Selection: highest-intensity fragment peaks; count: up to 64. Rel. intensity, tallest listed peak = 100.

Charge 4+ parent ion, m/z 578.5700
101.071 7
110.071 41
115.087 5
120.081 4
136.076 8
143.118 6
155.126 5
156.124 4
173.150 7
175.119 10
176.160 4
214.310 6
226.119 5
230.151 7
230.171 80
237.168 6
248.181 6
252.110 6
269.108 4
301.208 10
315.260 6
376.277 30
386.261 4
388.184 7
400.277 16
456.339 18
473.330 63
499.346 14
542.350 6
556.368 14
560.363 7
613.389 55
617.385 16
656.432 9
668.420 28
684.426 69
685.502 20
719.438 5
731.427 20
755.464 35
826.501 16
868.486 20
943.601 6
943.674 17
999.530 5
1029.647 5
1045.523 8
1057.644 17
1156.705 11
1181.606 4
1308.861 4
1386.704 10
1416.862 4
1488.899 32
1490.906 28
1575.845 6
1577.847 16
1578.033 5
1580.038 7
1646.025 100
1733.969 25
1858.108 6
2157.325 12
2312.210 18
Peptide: [TMT6plex]-AVVGGAAAVSTQAMHNGSPK[TMT6plex], probability 0.99
Mods: a TMT 6/10/11-plex tag on the N-terminus and a TMT 6/10/11-plex tag on K20; Molecular formula: C93[13C]8H169N27[15N]2O30S; Calculated mass: 2310.2520 Da; Precursor error: -0.5 ppm; Bonds covered: 16 of 19; From protein: Leucine-rich repeat and calponin homology domain-containing protein 4 (LRCH4, O75427); Species: Homo sapiens; Residues whose order the peaks leave open: S10-A13
Peak identities: {"101.071": "immonium Q", "110.071": "immonium H", "230.171": "tag ion", "237.168": "y(2)^2+", "252.110": "int HN", "269.108": "int MH", "301.208": "b(1)", "376.277": "y(1)", "388.184": "int STQA", "400.277": "b(2)", "473.330": "y(2)", "499.346": "b(3)", "542.350": "y(3)-18", "556.368": "b(4)", "560.363": "y(3)", "613.389": "b(5)", "617.385": "y(4)", "656.432": "a(6)", "684.426": "b(6)", "731.427": "y(5)", "755.464": "b(7)", "826.501": "b(8)", "868.486": "y(6)", "999.530": "y(7)", "1181.606": "y(9)-17", "1386.704": "y(11)"}

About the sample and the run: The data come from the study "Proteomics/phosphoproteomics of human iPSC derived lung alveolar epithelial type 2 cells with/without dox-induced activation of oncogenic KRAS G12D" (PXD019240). Species of origin: Homo sapiens. Recorded for this sample: strain: iPSC line with NKX2-1 GFP and SFTPC tdTomato reporters; material: iPSC-derived alveolar epithelial type 2 cells; genotype: doxycycline-inducible KRAS G12D in AAVS1; extract: whole proteome; tmt mix: doxycycline vs vehicle. The protein sample was treated with trypsin for digestion. MS used: Q Exactive HF-X. Multiply charged fragments may be listed at their singly charged m/z, since the data were charge-deconvoluted.